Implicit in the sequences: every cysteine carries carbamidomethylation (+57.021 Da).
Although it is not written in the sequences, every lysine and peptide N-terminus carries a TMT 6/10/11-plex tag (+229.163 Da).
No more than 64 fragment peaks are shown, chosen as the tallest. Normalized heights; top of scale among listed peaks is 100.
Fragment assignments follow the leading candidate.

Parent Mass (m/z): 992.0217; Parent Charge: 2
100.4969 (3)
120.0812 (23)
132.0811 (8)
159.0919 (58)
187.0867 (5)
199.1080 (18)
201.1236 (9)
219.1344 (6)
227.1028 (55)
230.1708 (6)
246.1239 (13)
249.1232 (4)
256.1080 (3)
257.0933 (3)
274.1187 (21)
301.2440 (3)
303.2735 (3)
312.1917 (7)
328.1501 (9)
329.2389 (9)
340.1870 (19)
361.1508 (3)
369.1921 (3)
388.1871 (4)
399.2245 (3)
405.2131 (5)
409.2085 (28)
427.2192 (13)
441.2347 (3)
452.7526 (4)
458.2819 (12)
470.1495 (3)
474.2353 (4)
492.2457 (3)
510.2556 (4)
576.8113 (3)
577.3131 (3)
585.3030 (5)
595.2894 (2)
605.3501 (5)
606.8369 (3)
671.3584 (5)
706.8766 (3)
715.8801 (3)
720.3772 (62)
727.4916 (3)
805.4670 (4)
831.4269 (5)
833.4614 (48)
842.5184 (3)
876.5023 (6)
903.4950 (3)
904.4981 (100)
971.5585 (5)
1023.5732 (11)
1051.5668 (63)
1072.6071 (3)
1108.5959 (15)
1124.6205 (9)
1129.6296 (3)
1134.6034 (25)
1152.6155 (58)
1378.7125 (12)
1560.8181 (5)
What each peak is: y2 (219.1344), y3 (405.2131), y4 (492.2457), y7 (831.4269), b1 (329.2389), b2 (458.2819), b3 (605.3501), b4 (720.3772), b5 (833.4614), b6 (904.4981), b7 (1051.5668), b8 (1152.6155), b10 (1378.7125), y2-H2O (201.1236), y4-H2O (474.2353), b8-H2O (1134.6034), b12-H2O (1560.8181), a1 (301.2440), a5 (805.4670), a6 (876.5023), a7 (1023.5732), a8 (1124.6205), int(TP) (199.1080), int(PE) (227.1028), int(SW-CO) (246.1239), int(FT) (249.1232), int(SW-H2O) (256.1080), int(SW) (274.1187), int(TPE) (328.1501), int(PEI) (340.1870), int(SWS) (361.1508), int(PEIS) (427.2192), int(TPEI) (441.2347), Imm-F (120.0812), Imm-W (159.0919), intact tag (230.1708)
Ranking: {"VEFDLAFTPEISWSL": 0.99}
Modifications: only the fixed ones | Molecular formula: C92[13C]4H140N17[15N]O27 | Mass error: +2.5 ppm | Share of listed intensity explained: 84% | Source protein: Murinoglobulin-1 (Mug1, P28665) | Observed mass: 1982.029 Da

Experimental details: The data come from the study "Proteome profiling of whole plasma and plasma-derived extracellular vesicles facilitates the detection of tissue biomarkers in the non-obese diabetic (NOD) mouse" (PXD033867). Derived from Mus musculus. Plasma from pre-diabetic NOD mice (a type 1 diabetes model) was profiled as whole depleted plasma and as plasma-derived extracellular vesicle fractions. The aim was to test whether parallel analysis increases proteome depth and helps find tissue-enriched proteins. The sample: strain: NOD; fraction: HiRIEF fraction 01. Protease for the digest: trypsin. Mass spectrometer Q Exactive HF, fragmentation HCD.